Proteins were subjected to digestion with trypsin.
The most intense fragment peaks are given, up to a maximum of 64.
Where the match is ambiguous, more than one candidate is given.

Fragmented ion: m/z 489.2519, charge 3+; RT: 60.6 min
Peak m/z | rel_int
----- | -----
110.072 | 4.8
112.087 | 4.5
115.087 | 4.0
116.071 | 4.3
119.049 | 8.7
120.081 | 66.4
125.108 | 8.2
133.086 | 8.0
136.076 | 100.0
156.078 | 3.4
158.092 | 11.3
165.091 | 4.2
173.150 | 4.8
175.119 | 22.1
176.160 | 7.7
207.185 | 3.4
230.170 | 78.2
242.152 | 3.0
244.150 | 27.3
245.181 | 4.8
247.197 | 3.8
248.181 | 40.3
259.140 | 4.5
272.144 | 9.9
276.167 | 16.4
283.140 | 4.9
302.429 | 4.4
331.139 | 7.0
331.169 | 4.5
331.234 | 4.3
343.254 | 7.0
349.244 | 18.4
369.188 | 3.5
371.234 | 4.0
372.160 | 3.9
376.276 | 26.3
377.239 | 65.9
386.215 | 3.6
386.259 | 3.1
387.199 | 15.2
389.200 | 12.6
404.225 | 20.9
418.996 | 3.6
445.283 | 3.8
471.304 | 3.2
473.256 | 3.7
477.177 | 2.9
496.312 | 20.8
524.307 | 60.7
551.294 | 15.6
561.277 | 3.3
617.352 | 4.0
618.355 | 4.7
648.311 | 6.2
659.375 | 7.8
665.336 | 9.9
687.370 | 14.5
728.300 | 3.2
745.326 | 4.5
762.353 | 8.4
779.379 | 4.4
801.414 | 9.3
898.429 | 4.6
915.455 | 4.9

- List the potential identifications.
  [TMT6plex]-FFYNNFQTR
Match confidence: very high

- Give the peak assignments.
  175.119 [y1]; 276.167 [y2]; 404.225 [y3]; 551.294 [y4]; 665.336 [y5]; 779.379 [y6]; 377.239 [b1]; 524.307 [b2]; 687.370 [b3]; 801.414 [b4]; 915.455 [b5]; 158.092 [y1-NH3]; 259.140 [y2-NH3]; 386.215 [y3-H2O]; 387.199 [y3-NH3]; 648.311 [y5-NH3]; 762.353 [y6-NH3]; 898.429 [b5-NH3]; 349.244 [a1]; 496.312 [a2]; 659.375 [a3]; 112.087 [imm R-NH3]; 120.081 [imm F]; 136.076 [imm Y]; 230.170 [intact tag]

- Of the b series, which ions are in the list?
  b1, b2, b3, b4 and b5.